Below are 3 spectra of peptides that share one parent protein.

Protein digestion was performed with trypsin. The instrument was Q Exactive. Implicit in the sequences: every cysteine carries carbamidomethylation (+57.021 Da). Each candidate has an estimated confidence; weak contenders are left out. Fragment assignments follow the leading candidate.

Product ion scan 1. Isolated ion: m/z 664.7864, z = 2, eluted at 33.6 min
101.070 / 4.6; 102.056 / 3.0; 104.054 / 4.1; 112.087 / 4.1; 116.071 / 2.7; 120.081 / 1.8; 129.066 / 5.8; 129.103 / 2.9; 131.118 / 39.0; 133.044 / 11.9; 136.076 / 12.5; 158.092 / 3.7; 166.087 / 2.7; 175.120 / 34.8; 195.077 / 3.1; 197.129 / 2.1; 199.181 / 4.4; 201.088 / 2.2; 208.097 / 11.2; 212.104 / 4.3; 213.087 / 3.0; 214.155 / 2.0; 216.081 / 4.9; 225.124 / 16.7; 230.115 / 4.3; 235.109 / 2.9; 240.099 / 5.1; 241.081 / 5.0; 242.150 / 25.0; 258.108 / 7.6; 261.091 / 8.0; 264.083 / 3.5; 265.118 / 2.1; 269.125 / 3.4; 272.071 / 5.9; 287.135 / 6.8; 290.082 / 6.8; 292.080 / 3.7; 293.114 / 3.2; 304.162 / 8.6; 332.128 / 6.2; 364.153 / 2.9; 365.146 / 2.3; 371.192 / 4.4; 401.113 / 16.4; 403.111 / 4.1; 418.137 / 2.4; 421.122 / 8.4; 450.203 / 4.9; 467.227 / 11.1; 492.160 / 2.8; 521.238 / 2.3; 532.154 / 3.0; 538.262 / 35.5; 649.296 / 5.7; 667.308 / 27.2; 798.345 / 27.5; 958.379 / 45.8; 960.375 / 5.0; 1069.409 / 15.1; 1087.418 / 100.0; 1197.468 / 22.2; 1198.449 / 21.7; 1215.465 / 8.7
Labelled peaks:
y1 +R: 175.120
y2 +E: 304.162
y3 +Y: 467.227
y4 +A: 538.262
y5 +E: 667.308
y6 +M: 798.345
y7 +C: 958.379
y8 +E: 1087.418
y9 +Q: 1215.465
b2 +IQ: 242.150
b3 +E: 371.192
y1-NH3: 158.092
y2-NH3: 287.135
y3-NH3: 450.203
y4-NH3: 521.238
y5-H2O: 649.296
y8-H2O: 1069.409
y9-H2O: 1197.468
y9-NH3: 1198.449
b2-NH3: 225.124
a2: 214.155
internal-EA: 201.088
internal-QE-CO: 230.115
internal-AY: 235.109
internal-QE-H2O: 240.099
internal-QE: 258.108
internal-ME: 261.091
internal-CM-CO: 264.083
internal-YE-CO: 265.118
internal-EC-H2O: 272.071
internal-EC: 290.082
internal-CM: 292.080
internal-YE: 293.114
internal-MEA: 332.128
internal-EAY: 364.153
internal-ECM-H2O: 403.111
internal-QEC: 418.137
internal-ECM: 421.122
internal-CMEA: 492.160
imm Q: 101.070
imm E: 102.056
imm M: 104.054
imm R-NH3: 112.087
imm C(cam): 133.044
imm Y: 136.076
Suggested sequence: IQECMEAYER (confidence 0.99)

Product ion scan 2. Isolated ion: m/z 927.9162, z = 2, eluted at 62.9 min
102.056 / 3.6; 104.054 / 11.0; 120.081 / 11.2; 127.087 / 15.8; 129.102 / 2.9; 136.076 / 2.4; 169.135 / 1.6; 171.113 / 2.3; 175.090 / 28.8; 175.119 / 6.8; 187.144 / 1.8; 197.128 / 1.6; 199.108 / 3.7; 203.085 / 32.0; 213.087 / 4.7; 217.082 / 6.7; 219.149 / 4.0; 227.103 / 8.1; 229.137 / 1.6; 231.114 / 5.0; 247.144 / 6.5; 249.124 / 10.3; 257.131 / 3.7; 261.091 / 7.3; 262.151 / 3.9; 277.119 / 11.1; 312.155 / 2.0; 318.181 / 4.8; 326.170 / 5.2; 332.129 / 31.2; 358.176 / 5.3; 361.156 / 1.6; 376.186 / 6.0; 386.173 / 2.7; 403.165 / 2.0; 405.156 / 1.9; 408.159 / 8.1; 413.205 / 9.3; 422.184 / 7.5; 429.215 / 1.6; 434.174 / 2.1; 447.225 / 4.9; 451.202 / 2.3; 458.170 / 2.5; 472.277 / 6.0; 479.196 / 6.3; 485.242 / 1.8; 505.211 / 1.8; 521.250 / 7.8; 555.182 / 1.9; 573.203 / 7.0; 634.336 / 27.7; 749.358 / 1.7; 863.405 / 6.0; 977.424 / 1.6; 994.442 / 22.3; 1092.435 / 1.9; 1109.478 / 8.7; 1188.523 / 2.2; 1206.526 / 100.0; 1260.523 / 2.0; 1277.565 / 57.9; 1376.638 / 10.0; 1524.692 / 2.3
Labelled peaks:
y1 +R: 175.119
y2 +S: 262.151
y3 +C: 422.184
y4 +V: 521.250
y5 +I: 634.336
y6 +D: 749.358
y7 +N: 863.405
y8 +M: 994.442
y9 +D: 1109.478
y10 +P: 1206.526
y11 +A: 1277.565
y12 +V: 1376.638
b2 +AM: 203.085
b3 +E: 332.129
b4 +F: 479.196
y3-NH3: 405.156
y8-NH3: 977.424
y9-NH3: 1092.435
y10-H2O: 1188.523
y11-NH3: 1260.523
a2: 175.090
a4: 451.202
internal-VA: 171.113
internal-PD: 213.087
internal-FV-CO: 219.149
internal-FV: 247.144
internal-EF-CO: 249.124
internal-ME: 261.091
internal-EF: 277.119
internal-FVA: 318.181
internal-EFV-H2O: 358.176
internal-EFV: 376.186
internal-MEF: 408.159
internal-EFVA: 447.225
internal-PDMN: 458.170
imm E: 102.056
imm M: 104.054
imm F: 120.081
Suggested sequence: AMEFVAPDMNDIVCSR (confidence 0.99)

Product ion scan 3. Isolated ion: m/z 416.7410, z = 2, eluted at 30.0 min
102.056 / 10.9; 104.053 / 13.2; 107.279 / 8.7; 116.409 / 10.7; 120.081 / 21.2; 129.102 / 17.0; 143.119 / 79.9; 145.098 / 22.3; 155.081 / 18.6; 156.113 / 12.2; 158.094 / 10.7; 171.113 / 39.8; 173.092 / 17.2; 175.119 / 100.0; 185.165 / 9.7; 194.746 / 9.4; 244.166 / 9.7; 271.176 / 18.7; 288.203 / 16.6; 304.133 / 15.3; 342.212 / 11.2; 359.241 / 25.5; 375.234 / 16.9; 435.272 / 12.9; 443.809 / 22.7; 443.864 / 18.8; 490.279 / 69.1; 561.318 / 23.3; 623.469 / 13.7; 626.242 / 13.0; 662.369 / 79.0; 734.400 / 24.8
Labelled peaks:
y1 +R: 175.119
y2 +L: 288.203
y3 +A: 359.241
y4 +M: 490.279
y5 +A: 561.318
y6 +T: 662.369
b2 +VA: 171.113
y1-NH3: 158.094
y2-NH3: 271.176
y3-NH3: 342.212
a2: 143.119
a3: 244.166
internal-AT-CO: 145.098
internal-AT-H2O: 155.081
internal-AT: 173.092
internal-TAM: 304.133
imm M: 104.053
Suggested sequence: VATAMALR (confidence 0.99)

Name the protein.
Galactokinase (HMPREF9195_01691, A0AA87NRA7, Treponema medium).

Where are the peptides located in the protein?
VATAMALR (130-137), IQECMEAYER (223-232), AMEFVAPDMNDIVCSR (318-333).

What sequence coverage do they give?
9% (34 of 384 residues).